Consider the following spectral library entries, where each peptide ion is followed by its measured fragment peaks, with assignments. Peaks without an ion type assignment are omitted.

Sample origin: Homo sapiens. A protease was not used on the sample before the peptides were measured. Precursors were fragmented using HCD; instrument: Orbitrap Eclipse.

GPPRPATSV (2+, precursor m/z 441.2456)
118.09 12.2 [y1]
127.09 51.5 [a2]
141.10 2.5 [PA-28 internal]
155.08 14.0 [b2]
161.09 1.5 [TS-28 internal]
169.10 3.3 [PA internal]
187.11 3.4 [y2-18]
189.09 2.5 [TS internal]
205.12 20.2 [y2]
252.13 1.8 [b3]
254.16 9.3 [PR internal]
270.15 2.6 [PAT internal]
306.17 1.4 [y3]
330.19 1.0 [b7-18^2+]
339.19 1.7 [b7^2+]
373.70 2.4 [b8-18^2+]
380.24 1.4 [a4]
382.71 1.6 [b8^2+]
408.24 8.4 [b4]
412.74 3.6 [y8^2+]
456.25 1.6 [y5-18]
474.26 4.7 [y5]
505.29 4.1 [b5]
523.30 3.1 [PRPAT internal]
548.33 4.1 [a6]
576.33 7.1 [b6]
610.33 2.6 [PRPATS internal]
630.36 3.8 [y6]
649.38 9.3 [a7]
659.36 13.0 [b7-18]
677.37 15.9 [b7]
709.40 6.9 [y7-18]
727.41 100.0 [y7]
736.41 7.9 [a8]
746.40 9.4 [b8-18]
764.41 12.4 [b8]
Confidence: 0.99